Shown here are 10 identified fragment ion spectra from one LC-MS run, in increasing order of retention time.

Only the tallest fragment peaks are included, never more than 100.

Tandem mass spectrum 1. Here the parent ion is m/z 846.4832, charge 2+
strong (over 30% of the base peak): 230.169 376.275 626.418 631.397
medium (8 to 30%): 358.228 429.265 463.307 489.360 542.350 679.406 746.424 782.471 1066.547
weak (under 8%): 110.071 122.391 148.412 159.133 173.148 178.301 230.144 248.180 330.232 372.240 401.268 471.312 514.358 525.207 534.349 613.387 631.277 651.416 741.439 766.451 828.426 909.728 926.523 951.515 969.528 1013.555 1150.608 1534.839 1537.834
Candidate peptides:
#1 [TMT6plex]-QALHSGQN[Deamidated]HLK[TMT6plex] (confidence 99%)
Peak identities: 376.275 = y1 | 489.360 = y2 | 626.418 = y3 | 741.439 = y4 | 926.523 = y6 | 1013.555 = y7 | 1150.608 = y8 | 358.228 = b1 | 429.265 = b2 | 542.350 = b3 | 679.406 = b4 | 951.515 = b7 | 1066.547 = b8 | 330.232 = a1 | 401.268 = a2 | 514.358 = a3 | 651.416 = a4 | 110.071 = Imm-H | 230.169 = intact tag

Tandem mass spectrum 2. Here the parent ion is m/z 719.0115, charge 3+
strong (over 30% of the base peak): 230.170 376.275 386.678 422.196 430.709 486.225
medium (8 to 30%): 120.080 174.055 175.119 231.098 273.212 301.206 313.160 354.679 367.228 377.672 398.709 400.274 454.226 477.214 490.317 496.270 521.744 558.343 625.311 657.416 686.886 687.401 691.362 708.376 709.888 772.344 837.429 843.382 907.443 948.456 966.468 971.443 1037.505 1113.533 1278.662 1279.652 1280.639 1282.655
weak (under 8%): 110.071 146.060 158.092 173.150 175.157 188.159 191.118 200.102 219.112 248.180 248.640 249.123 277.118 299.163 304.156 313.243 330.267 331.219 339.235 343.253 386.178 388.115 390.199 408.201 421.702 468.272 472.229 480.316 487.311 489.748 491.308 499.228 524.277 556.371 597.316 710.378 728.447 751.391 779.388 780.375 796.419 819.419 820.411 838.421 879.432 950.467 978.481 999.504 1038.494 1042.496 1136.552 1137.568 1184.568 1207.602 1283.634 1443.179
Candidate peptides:
#1 [TMT6plex]-HEEM[Oxidation]AQAFEEW[Dioxidation]NK[TMT6plex] (confidence 90%)
Peak identities: 376.275 = y1 | 490.317 = y2 | 837.429 = y4 | 966.468 = y5 | 1113.533 = y6 | 1184.568 = y7 | 367.228 = b1 | 496.270 = b2 | 248.640 = b2 2+ | 625.311 = b3 | 313.160 = b3 2+ | 772.344 = b4 | 386.678 = b4 2+ | 843.382 = b5 | 422.196 = b5 2+ | 971.443 = b6 | 486.225 = b6 2+ | 521.744 = b7 2+ | 691.362 = y3-NH3 | 819.419 = y4-H2O | 948.456 = y5-H2O | 304.156 = b3-H2O 2+ | 377.672 = b4-H2O 2+ | 779.388 = b5-CH4SO | 907.443 = b6-CH4SO | 978.481 = b7-CH4SO | 339.235 = a1 | 468.272 = a2 | 597.316 = a3 | 191.118 = internal AF-CO | 200.102 = internal AQ | 219.112 = internal AF | 249.123 = internal FE-CO | 277.118 = internal FE | 110.071 = Imm-H | 120.080 = Imm-F | 230.170 = intact tag

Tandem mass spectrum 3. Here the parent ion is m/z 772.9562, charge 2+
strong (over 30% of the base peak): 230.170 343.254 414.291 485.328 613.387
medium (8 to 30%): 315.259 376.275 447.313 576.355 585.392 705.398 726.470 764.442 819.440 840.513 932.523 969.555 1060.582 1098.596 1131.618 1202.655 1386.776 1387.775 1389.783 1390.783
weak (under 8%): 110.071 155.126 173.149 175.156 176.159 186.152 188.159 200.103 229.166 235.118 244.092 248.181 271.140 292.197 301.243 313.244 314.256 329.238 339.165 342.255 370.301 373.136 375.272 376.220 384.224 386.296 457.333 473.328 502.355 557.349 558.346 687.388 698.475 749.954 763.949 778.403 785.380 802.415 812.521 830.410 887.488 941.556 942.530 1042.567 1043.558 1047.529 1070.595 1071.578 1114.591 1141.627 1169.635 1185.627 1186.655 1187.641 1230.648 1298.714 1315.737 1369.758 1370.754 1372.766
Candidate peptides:
#1 [TMT6plex]-LAAQLNEEAK[TMT6plex] (confidence 99%)
Cleavage: one end was not made by the enzyme
Peak identities: 376.275 = y1 | 447.313 = y2 | 576.355 = y3 | 705.398 = y4 | 819.440 = y5 | 932.523 = y6 | 1060.582 = y7 | 1131.618 = y8 | 1202.655 = y9 | 343.254 = b1 | 414.291 = b2 | 485.328 = b3 | 613.387 = b4 | 726.470 = b5 | 840.513 = b6 | 969.555 = b7 | 1098.596 = b8 | 1169.635 = b9 | 558.346 = y3-H2O | 687.388 = y4-H2O | 802.415 = y5-NH3 | 1042.567 = y7-H2O | 1043.558 = y7-NH3 | 1114.591 = y8-NH3 | 1185.627 = y9-NH3 | 315.259 = a1 | 386.296 = a2 | 457.333 = a3 | 585.392 = a4 | 698.475 = a5 | 812.521 = a6 | 941.556 = a7 | 763.949 = p-H2O 2+ | 764.442 = p-NH3 2+ | 200.103 = internal AQ | 244.092 = internal NE | 271.140 = internal AAQ | 373.136 = internal NEE | 384.224 = internal AAQL | 230.170 = intact tag

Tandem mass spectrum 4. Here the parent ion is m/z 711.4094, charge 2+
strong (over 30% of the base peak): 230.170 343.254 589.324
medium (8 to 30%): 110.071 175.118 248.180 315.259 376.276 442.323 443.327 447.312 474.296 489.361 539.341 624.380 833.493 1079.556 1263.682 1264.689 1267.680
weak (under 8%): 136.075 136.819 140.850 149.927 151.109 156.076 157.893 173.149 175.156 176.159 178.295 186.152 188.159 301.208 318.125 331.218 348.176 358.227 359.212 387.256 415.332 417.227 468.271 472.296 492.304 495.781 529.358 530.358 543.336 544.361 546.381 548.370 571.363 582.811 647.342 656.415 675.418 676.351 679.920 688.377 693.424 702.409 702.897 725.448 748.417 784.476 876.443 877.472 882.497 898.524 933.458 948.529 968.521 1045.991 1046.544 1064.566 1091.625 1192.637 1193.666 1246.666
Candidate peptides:
#1 [TMT6plex]-LMN[Deamidated]SAEVAK[TMT6plex] (confidence 99%)
Peak identities: 376.276 = y1 | 447.312 = y2 | 546.381 = y3 | 675.418 = y4 | 833.493 = y6 | 948.529 = y7 | 1079.556 = y8 | 343.254 = b1 | 474.296 = b2 | 589.324 = b3 | 676.351 = b4 | 876.443 = b6 | 1046.544 = b8 | 529.358 = y3-NH3 | 315.259 = a1 | 702.409 = p-H2O 2+ | 702.897 = p-NH3 2+ | 230.170 = intact tag

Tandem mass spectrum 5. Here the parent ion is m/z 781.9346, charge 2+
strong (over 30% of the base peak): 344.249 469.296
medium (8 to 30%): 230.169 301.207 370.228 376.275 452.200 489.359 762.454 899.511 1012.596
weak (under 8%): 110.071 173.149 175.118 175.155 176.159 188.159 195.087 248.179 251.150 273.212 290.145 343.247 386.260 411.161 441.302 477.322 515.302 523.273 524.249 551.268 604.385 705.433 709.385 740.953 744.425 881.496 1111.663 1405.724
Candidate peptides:
#1 [TMT6plex]-AC[Trioxidation]VIHGTDLK[TMT6plex] (confidence 90%)
Peak identities: 376.275 = y1 | 489.359 = y2 | 604.385 = y3 | 705.433 = y4 | 762.454 = y5 | 899.511 = y6 | 1012.596 = y7 | 1111.663 = y8 | 301.207 = b1 | 452.200 = b2 | 551.268 = b3 | 881.496 = y6-H2O | 273.212 = a1 | 523.273 = a3 | 195.087 = internal HG | 251.150 = internal IH | 411.161 = internal HGTD | 110.071 = Imm-H | 230.169 = intact tag

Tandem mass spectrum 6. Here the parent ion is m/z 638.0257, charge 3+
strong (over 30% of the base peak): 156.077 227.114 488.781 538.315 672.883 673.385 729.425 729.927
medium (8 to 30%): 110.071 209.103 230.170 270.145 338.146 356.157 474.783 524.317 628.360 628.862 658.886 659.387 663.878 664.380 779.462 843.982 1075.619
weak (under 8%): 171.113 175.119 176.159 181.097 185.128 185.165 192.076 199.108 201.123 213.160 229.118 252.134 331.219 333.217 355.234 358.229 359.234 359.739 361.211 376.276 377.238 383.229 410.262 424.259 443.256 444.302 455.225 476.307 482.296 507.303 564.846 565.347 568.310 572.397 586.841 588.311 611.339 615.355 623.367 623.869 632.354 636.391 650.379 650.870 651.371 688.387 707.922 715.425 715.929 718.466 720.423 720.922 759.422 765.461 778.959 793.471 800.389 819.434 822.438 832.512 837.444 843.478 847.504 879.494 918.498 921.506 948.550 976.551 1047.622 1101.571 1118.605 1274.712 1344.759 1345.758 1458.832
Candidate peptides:
#1 [TMT6plex]-MK[TMT6plex]EEVPTALVEAH (confidence 99%)
Cleavage: one end was not made by the enzyme
Peak identities: 156.077 = y1 | 227.114 = y2 | 356.157 = y3 | 455.225 = y4 | 568.310 = y5 | 837.444 = y8 | 361.211 = b1 | 718.466 = b2 | 359.739 = b2 2+ | 847.504 = b3 | 424.259 = b3 2+ | 976.551 = b4 | 488.781 = b4 2+ | 1075.619 = b5 | 538.315 = b5 2+ | 586.841 = b6 2+ | 1344.759 = b8 | 672.883 = b8 2+ | 729.425 = b9 2+ | 778.959 = b10 2+ | 843.478 = b11 2+ | 209.103 = y2-H2O | 338.146 = y3-H2O | 819.434 = y8-H2O | 918.498 = y9-H2O | 628.360 = b7-H2O 2+ | 663.878 = b8-H2O 2+ | 720.423 = b9-H2O 2+ | 333.217 = a1 | 1047.622 = a5 | 632.354 = p-NH3 3+ | 171.113 = internal PT-CO | 181.097 = internal PT-H2O | 185.128 = internal AL | 185.165 = internal LV-CO | 199.108 = internal PT | 201.123 = internal EV-CO | 213.160 = internal LV | 229.118 = internal EV | 252.134 = internal PTA-H2O | 270.145 = internal PTA | 383.229 = internal PTAL | 482.296 = internal PTALV | 611.339 = internal PTALVE | 110.071 = Imm-H | 230.170 = intact tag | 628.862 = b7-H2O 2+ isotope | 664.380 = b8-H2O 2+ isotope | 673.385 = b8 2+ isotope | 720.922 = b9-H2O 2+ isotope | 729.927 = b9 2+ isotope | 1345.758 = b8 isotope

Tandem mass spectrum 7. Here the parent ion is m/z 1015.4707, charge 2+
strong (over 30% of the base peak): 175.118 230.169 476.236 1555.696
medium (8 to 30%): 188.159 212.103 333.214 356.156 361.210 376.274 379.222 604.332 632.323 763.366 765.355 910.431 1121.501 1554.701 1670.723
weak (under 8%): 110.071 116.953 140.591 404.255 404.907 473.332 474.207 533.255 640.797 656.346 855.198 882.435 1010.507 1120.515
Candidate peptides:
#1 [TMT6plex]-MN[Deamidated]GVMFPGNSPNYTDR (confidence 99%)
Peak identities: 175.118 = y1 | 765.355 = y6 | 1120.515 = y10 | 1554.701 = y14 | 361.210 = b1 | 476.236 = b2 | 533.255 = b3 | 632.323 = b4 | 763.366 = b5 | 910.431 = b6 | 333.214 = a1 | 604.332 = a4 | 882.435 = a6 | 212.103 = internal PN | 356.156 = internal PGNS | 230.169 = intact tag

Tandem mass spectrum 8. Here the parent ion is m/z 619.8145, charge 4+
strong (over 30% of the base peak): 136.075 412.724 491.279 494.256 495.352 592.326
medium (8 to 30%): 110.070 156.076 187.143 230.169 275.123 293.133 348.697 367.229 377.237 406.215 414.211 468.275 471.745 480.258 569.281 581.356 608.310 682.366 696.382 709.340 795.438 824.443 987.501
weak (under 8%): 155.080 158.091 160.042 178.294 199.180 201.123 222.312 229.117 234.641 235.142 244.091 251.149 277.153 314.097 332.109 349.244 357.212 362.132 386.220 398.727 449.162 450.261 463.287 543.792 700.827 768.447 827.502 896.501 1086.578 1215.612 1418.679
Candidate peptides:
#1 [TMT6plex]-HTLDQYVESDYTLLYLHH (confidence 99%)
Cleavage: one end was not made by the enzyme
Peak identities: 156.076 = y1 | 293.133 = y2 | 406.215 = y3 | 569.281 = y4 | 682.366 = y5 | 795.438 = y6 | 896.501 = y7 | 367.229 = b1 | 468.275 = b2 | 234.641 = b2 2+ | 581.356 = b3 | 696.382 = b4 | 348.697 = b4 2+ | 824.443 = b5 | 412.724 = b5 2+ | 987.501 = b6 | 494.256 = b6 2+ | 1086.578 = b7 | 543.792 = b7 2+ | 1215.612 = b8 | 608.310 = b8 2+ | 709.340 = b10 2+ | 275.123 = y2-H2O | 450.261 = b2-H2O | 700.827 = b10-NH3 2+ | 201.123 = internal LD-CO | 229.117 = internal LD | 244.091 = internal DQ | 251.149 = internal LH | 277.153 = internal LY | 314.097 = internal ESD-H2O | 332.109 = internal ESD | 414.211 = internal YLH | 110.070 = Imm-H | 136.075 = Imm-Y | 230.169 = intact tag

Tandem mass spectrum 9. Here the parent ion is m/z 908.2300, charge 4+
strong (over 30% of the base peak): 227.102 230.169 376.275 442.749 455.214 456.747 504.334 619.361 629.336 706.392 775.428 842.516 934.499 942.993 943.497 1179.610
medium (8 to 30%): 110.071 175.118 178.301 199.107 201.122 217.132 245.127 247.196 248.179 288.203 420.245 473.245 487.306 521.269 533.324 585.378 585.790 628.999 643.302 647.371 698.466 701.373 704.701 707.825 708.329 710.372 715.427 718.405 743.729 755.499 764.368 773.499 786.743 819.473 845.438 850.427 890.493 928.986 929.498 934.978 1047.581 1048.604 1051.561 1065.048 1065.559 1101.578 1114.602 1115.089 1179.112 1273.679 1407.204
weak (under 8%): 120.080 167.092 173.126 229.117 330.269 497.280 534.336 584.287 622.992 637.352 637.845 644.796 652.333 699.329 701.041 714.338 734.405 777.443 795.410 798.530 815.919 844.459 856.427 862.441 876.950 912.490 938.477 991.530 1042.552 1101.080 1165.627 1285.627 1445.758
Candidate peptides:
#1 [TMT6plex]-W[Trp->Kynurenin]INAGHEEDELK[TMT6plex]PFVEPELDISDQK[TMT6plex] (confidence 90%)
Peak identities: 376.275 = y1 | 504.334 = y2 | 619.361 = y3 | 706.392 = y4 | 819.473 = y5 | 934.499 = y6 | 1047.581 = y7 | 1273.679 = y9 | 637.352 = y9 2+ | 420.245 = b1 | 533.324 = b2 | 647.371 = b3 | 718.405 = b4 | 775.428 = b5 | 912.490 = b6 | 456.747 = b6 2+ | 521.269 = b7 2+ | 585.790 = b8 2+ | 643.302 = b9 2+ | 707.825 = b10 2+ | 764.368 = b11 2+ | 942.993 = b12 2+ | 628.999 = b12 3+ | 991.530 = b13 2+ | 1065.048 = b14 2+ | 710.372 = b14 3+ | 1114.602 = b15 2+ | 1179.112 = b16 2+ | 487.306 = y2-NH3 | 815.919 = y12-H2O 2+ | 701.373 = b4-NH3 | 173.126 = internal IS-CO | 199.107 = internal EP-CO | 201.122 = internal IS | 217.132 = internal PF-CO | 227.102 = internal EP | 229.117 = internal VE | 245.127 = internal PF | 455.214 = internal VEPE | 699.329 = internal PFVEPE | 110.071 = Imm-H | 120.080 = Imm-F | 230.169 = intact tag | 629.336 = b12 3+ isotope | 708.329 = b10 2+ isotope | 943.497 = b12 2+ isotope | 1179.610 = b16 2+ isotope

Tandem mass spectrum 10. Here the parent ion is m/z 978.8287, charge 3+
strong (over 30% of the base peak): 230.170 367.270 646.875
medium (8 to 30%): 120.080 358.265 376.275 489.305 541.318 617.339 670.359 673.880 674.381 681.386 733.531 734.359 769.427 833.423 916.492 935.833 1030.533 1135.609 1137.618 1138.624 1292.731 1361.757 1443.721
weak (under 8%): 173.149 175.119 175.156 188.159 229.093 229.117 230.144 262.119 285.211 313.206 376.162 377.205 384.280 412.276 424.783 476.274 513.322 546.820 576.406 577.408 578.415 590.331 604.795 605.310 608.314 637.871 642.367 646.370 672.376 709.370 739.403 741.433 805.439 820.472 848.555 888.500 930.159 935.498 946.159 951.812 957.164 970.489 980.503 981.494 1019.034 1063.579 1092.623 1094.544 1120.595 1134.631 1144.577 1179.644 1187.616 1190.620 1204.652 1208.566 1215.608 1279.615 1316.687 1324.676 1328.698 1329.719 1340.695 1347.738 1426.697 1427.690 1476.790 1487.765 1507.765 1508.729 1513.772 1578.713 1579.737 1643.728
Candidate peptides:
#1 [TMT6plex]-M[Oxidation]VEEVFSN[Deamidated]AIDC[Carbamidomethyl]LSDEDK[TMT6plex]K[TMT6plex] isolated at M+1 (confidence 85%)
Peak identities: 376.275 = y1 | 733.531 = y2 | 367.270 = y2 2+ | 848.555 = y3 | 424.783 = y3 2+ | 489.305 = y4 2+ | 1092.623 = y5 | 546.820 = y5 2+ | 1179.644 = y6 | 590.331 = y6 2+ | 1292.731 = y7 | 646.875 = y7 2+ | 377.205 = b1 | 476.274 = b2 | 605.310 = b3 | 734.359 = b4 | 833.423 = b5 | 980.503 = b6 | 1279.615 = b18 2+ | 358.265 = y1-H2O | 637.871 = y7-H2O 2+ | 412.276 = b2-CH4SO | 541.318 = b3-CH4SO | 670.359 = b4-CH4SO | 769.427 = b5-CH4SO | 916.492 = b6-CH4SO | 957.164 = p-CH4SO 3+ | 120.080 = Imm-F | 230.170 = intact tag

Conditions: Organisms in this study: Homo sapiens and Mus musculus. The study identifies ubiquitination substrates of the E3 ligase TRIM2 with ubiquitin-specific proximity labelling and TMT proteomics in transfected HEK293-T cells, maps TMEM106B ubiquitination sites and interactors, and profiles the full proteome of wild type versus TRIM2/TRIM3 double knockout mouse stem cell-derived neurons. Recorded for this sample: method: TMT isobaric labelling, high pH reversed-phase fractionation, nanoLC-MS/MS DDA; fraction: fraction 11. Protease used: trypsin. The fragments were produced by HCD.